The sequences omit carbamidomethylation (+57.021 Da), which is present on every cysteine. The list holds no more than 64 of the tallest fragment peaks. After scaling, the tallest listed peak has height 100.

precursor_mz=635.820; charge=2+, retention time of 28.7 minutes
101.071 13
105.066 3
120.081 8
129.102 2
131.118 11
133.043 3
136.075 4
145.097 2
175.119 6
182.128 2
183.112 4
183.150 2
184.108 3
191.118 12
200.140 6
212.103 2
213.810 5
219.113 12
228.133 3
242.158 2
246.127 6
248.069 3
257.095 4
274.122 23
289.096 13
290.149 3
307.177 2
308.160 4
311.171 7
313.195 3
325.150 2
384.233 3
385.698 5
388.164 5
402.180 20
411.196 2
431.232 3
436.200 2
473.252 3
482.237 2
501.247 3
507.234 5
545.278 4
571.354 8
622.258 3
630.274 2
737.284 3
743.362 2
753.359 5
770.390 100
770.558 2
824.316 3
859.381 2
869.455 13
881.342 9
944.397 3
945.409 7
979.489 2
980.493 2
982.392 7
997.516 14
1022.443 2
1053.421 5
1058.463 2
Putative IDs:
* LCQVPQNAANR | 99%
Modifications: only the fixed ones
Calculated mass: 1269.6248 Da
Share of listed intensity explained: 59%
Bonds covered: 6 of 10
Observed mass: 1269.625 Da
Matched peaks: 175.119 -> y1 +R; 431.232 -> y4 +AAN; 545.278 -> y5 +N; 770.390 -> y7 +PQ; 385.698 -> y7²⁺; 869.455 -> y8 +V; 997.516 -> y9 +Q; 274.122 -> b2 +LC; 402.180 -> b3 +Q; 501.247 -> b4 +V; 753.359 -> y7-NH3; 980.493 -> y9-NH3; 246.127 -> a2; 473.252 -> a4; 200.140 -> internal QV-CO; 228.133 -> internal QV; 289.096 -> internal CQ; 388.164 -> internal CQV; 411.196 -> internal PQNA; 482.237 -> internal PQNAA; 101.071 -> Imm-Q; 133.043 -> Imm-C(cam)

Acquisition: Organisms in this study: Bos taurus and Mus musculus. The sample: material: retina serial section; section number: 3. Digestion was done with trypsin. Acquired on Q Exactive HF with HCD.